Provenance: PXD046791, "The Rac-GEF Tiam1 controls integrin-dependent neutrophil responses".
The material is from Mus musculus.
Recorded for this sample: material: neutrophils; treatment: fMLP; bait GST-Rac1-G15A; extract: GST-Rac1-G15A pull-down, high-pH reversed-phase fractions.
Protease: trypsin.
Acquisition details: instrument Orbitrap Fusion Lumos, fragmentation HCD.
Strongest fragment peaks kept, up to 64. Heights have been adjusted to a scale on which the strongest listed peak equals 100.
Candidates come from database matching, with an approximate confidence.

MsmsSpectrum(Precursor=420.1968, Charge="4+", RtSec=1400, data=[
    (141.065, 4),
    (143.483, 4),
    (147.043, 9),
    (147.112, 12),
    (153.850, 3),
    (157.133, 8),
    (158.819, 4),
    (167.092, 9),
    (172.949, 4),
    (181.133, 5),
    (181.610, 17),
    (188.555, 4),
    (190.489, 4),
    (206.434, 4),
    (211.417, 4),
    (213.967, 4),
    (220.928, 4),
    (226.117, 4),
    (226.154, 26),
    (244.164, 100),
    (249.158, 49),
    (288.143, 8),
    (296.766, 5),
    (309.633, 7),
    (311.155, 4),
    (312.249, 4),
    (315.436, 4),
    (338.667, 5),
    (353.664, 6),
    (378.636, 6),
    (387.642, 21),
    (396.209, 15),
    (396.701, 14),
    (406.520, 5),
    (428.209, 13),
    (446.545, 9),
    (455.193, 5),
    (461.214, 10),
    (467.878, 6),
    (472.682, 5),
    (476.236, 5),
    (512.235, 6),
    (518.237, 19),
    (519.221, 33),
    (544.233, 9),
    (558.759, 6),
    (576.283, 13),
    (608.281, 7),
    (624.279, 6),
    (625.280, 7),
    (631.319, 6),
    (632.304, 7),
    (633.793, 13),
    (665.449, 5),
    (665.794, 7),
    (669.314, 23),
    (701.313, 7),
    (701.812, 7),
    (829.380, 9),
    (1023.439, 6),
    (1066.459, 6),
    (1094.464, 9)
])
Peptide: YIADK(cm)HNM(ox)LGGC(cam)PK
Match confidence: 0.55
Other possibilities: none in contention
Ion assignments:
y2	244.16
a2	249.16
y2-H2O	226.15
y12-CH4SO^2+	669.31
y5	518.24
y10-CH4SO^2+	576.28
y11-CH4SO^2+	633.79
y1	147.11
y4	461.21
y10^2+	608.28
y12^2+	701.31
y12^2+ iso1	701.81
y11^2+	665.79
y12^3+	467.88
y6	631.32
b10^3+	406.52